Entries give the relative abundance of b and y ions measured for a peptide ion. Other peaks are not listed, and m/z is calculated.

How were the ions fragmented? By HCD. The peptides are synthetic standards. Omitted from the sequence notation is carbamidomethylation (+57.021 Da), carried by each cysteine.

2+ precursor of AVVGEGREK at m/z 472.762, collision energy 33
147.11=190 "y1"
171.11=430 "b2"
270.18=20 "b3"
309.66=10 "y5^2+"
327.20=20 "b4"
338.17=120 "y6^2+"
387.71=280 "y7^2+"
437.24=40 "y8^2+"
489.28=210 "y4"
618.32=120 "y5"
675.34=999 "y6"
774.41=829 "y7"
873.48=20 "y8"

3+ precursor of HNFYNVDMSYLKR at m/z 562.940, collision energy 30
175.12=240 "y1"
252.11=200 "b2"
281.62=50 "b4^2+"
290.18=50 "y4^2+"
303.21=110 "y2"
333.70=80 "y5^2+"
338.65=70 "b5^2+"
388.18=30 "b6^2+"
399.18=190 "b3"
416.30=160 "y3"
445.69=30 "b7^2+"
456.73=90 "y7^2+"
506.27=60 "y8^2+"
562.24=170 "b4"
563.29=999 "y9^2+"
579.36=280 "y4"
644.82=50 "y10^2+"
666.39=569 "y5"
676.28=599 "b5"
718.36=40 "y11^2+"
775.35=170 "b6"
797.43=360 "y6"
890.38=290 "b7"
912.46=440 "y7"
1011.53=60 "y8"
1021.42=30 "b8"
1108.45=20 "b9"
1125.57=50 "y9"

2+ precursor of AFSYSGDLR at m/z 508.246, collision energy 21
219.11=420 "b2"
288.20=120 "y2"
306.14=150 "b3"
399.19=60 "y7^2+"
460.25=110 "y4"
469.21=10 "b4"
472.73=80 "y8^2+"
547.28=320 "y5"
556.24=20 "b5"
710.35=230 "y6"
797.38=999 "y7"

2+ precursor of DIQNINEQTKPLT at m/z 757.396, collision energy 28
120.07=50 "y1"
229.12=330 "b2"
233.15=50 "y2"
330.20=999 "y3"
357.18=500 "b3"
458.30=390 "y4"
471.22=709 "b4"
559.34=220 "y5"
584.30=569 "b5"
592.80=10 "b10^2+"
641.33=20 "b11^2+"
643.34=190 "y11^2+"
687.40=160 "y6"
697.87=20 "b12^2+"
698.35=70 "b6"
699.88=10 "y12^2+"
816.45=190 "y7"
827.39=120 "b7"
930.49=789 "y8"
955.45=40 "b8"
1043.57=200 "y9"
1056.50=100 "b9"
1157.62=360 "y10"
1184.59=30 "b10"
1285.67=60 "y11"

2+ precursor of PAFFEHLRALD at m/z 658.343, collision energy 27
134.04=50 "y1"
169.10=589 "b2"
247.13=50 "y2"
316.17=450 "b3"
463.23=120 "b4"
474.27=270 "y4"
499.76=230 "b8^2+"
500.76=100 "y8^2+"
535.28=549 "b9^2+"
574.30=999 "y9^2+"
587.35=310 "y5"
591.82=789 "b10^2+"
609.82=480 "y10^2+"
724.41=549 "y6"
729.34=150 "b6"
842.42=100 "b7"
853.45=480 "y7"
1000.52=609 "y8"
1147.59=450 "y9"
1218.63=160 "y10"

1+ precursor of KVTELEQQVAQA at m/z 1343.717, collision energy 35
218.11=140 "y2"
228.17=110 "b2"
289.15=170 "y3"
329.22=310 "b3"
388.22=170 "y4"
458.26=509 "b4"
516.28=120 "y5"
571.34=939 "b5"
644.34=130 "y6"
700.39=989 "b6"
828.45=999 "b7"
956.50=899 "b8"
1055.57=549 "b9"
1126.61=260 "b10"

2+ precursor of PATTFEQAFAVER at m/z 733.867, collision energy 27
169.10=999 "b2"
175.12=143 "y1"
270.14=500 "b3"
304.16=143 "y2"
371.19=285 "b4"
403.23=214 "y3"
474.27=285 "y4"
621.34=500 "y5"
647.30=285 "b6"
649.82=143 "y11^2+"
692.37=571 "y6"
775.36=143 "b7"
820.43=714 "y7"
949.47=928 "y8"
1096.54=785 "y9"
1197.59=571 "y10"
1298.64=642 "y11"
1369.67=285 "y12"

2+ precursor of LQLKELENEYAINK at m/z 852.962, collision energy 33
147.11=140 "y1"
242.15=999 "b2"
261.16=639 "y2"
355.23=190 "b3"
374.24=200 "y3"
445.28=190 "y4"
483.33=30 "b4"
484.77=10 "b8^2+"
549.30=80 "b9^2+"
608.34=130 "y5"
612.37=160 "b5"
630.83=20 "b10^2+"
675.85=90 "y11^2+"
725.46=80 "b6"
732.39=120 "y12^2+"
737.38=50 "y6"
796.42=20 "y13^2+"
851.43=130 "y7"
854.50=60 "b7"
968.54=30 "b8"
980.47=130 "y8"
1093.55=180 "y9"
1097.58=120 "b9"
1222.59=230 "y10"
1260.65=20 "b10"
1331.68=80 "b11"
1350.69=140 "y11"
1444.77=20 "b12"
1463.77=120 "y12"

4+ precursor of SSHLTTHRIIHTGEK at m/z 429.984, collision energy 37
147.11=999 "y1"
167.09=110 "y3^2+"
175.07=270 "b2"
276.16=150 "y2"
286.15=60 "y5^2+"
312.13=599 "b3"
333.18=749 "y3"
397.89=70 "y10^3+"
399.23=60 "y7^2+"
425.21=60 "b4"
431.57=50 "y11^3+"
434.22=949 "y4"
460.74=599 "b8^2+"
469.27=40 "y12^3+"
477.28=50 "y8^2+"
481.26=40 "b13^3+"
517.28=300 "b9^2+"
545.81=120 "y9^2+"
571.28=240 "y5"
573.82=320 "b10^2+"
596.33=240 "y10^2+"
646.86=300 "y11^2+"
684.37=50 "y6"
703.40=120 "y12^2+"

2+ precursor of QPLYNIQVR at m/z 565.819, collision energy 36
175.12=430 "y1"
274.19=140 "y2"
339.20=30 "b3"
402.25=340 "y3"
501.79=30 "y8^2+"
515.33=430 "y4"
629.37=999 "y5"
792.44=759 "y6"
905.52=989 "y7"
1002.57=60 "y8"

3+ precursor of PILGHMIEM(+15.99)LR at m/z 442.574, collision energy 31
175.12=200 "y1"
211.14=340 "b2"
259.66=470 "b5^2+"
288.20=100 "y2"
324.23=50 "b3"
325.18=220 "b6^2+"
339.19=30 "y5^2+"
381.25=80 "b4"
381.72=40 "b7^2+"
404.71=20 "y6^2+"
435.24=130 "y3"
446.24=30 "b8^2+"
473.24=889 "y7^2+"
501.75=639 "y8^2+"
518.31=709 "b5"
519.76=20 "b9^2+"
558.29=999 "y9^2+"
564.28=699 "y4"
614.83=549 "y10^2+"
649.35=130 "b6"
677.37=789 "y5"
808.41=629 "y6"
945.46=30 "y7"
1002.49=120 "y8"
1115.57=10 "y9"

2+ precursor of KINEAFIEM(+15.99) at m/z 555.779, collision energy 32
166.05=999 "y1"
242.19=10 "b2"
295.10=250 "y2"
356.23=30 "b3"
408.18=70 "y3"
485.27=60 "b4"
555.25=50 "y4"
556.31=150 "b5"
626.29=10 "y5"
703.38=350 "b6"
816.46=230 "b7"
945.50=110 "b8"

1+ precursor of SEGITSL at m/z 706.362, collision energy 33
132.10=30 "y1"
217.08=310 "b2"
219.13=110 "y2"
274.10=999 "b3"
320.18=180 "y3"
387.19=130 "b4"
488.24=140 "b5"
575.27=30 "b6"

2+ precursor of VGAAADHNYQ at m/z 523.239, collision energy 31
147.08=509 "y1"
157.10=909 "b2"
228.13=529 "b3"
299.17=130 "b4"
310.14=110 "y2"
370.21=40 "b5"
561.24=160 "y4"
676.27=200 "y5"
736.34=160 "b8"
747.31=400 "y6"
818.34=430 "y7"
889.38=350 "y8"
899.40=300 "b9"
946.40=999 "y9"